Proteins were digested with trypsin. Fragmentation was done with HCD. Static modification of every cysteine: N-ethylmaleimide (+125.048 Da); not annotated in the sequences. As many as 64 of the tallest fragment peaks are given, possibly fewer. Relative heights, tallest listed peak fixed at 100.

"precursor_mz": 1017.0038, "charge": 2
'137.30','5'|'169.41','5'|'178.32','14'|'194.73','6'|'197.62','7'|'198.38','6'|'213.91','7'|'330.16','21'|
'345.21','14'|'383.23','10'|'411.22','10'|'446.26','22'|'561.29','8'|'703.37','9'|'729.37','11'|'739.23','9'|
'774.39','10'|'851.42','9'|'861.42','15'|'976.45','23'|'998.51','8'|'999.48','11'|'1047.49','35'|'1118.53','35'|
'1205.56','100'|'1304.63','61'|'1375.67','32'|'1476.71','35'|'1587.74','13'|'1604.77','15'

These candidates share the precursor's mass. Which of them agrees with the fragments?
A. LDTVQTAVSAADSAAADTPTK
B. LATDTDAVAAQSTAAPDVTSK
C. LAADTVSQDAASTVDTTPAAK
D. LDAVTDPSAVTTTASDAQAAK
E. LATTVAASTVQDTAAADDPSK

LDTVQTAVSAADSAAADTPTK, option A.

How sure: 99%
Matched peaks: 330.16 is b3, 345.21 is y3, 411.22 is b4-H2O, 446.26 is y4, 561.29 is y5, 703.37 is y7, 729.37 is b7, 774.39 is y8, 861.42 is y9, 976.45 is y10, 1047.49 is y11, 1118.53 is y12, 1205.56 is y13, 1304.63 is y14, 1375.67 is y15, 1476.71 is y16, 1587.74 is b17, 1604.77 is y17